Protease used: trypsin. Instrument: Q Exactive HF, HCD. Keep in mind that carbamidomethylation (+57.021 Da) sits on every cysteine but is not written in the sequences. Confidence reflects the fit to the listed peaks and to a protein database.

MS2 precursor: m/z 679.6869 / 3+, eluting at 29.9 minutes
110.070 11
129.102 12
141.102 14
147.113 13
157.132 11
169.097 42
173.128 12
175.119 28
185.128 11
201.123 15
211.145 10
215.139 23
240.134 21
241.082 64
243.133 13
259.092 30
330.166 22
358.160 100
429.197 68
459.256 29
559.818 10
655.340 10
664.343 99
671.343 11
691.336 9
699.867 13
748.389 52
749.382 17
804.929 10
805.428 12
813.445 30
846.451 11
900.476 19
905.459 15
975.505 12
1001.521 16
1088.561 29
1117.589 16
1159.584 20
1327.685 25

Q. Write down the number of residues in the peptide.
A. The peptide has 21 residues.

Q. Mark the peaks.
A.
m/z 147.113: y1 +K
m/z 459.256: y5
m/z 813.445: y8 +PEK
m/z 900.476: y9 +S
m/z 1001.521: y10 +T
m/z 1088.561: y11 +S
m/z 1159.584: y12 +A
m/z 1327.685: y14 +PA
m/z 664.343: y14 2+
m/z 699.867: y15 2+ +A
m/z 748.389: y16 2+ +P
m/z 804.929: y17 2+ +L
m/z 259.092: b2 +(+42.01)-SE
m/z 358.160: b3 +V
m/z 429.197: b4 +A
m/z 129.102: y1-H2O
m/z 655.340: y14-H2O 2+
m/z 241.082: b2-H2O
m/z 330.166: a3
m/z 141.102: internal PA-CO
m/z 157.132: internal AL-CO
m/z 169.097: internal PA
m/z 185.128: internal AL
m/z 211.145: internal LP
m/z 240.134: internal APA
m/z 805.428: y17 2+ iso1

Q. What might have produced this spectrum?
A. (+42.01)-SEVALPAPAASTSPEKPSAGK, probability 0.99

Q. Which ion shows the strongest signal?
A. The m/z 358.160 peak is b3, meaning the first 3 residues (SEV), charge 1+.

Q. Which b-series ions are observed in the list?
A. b2, b3 and b4.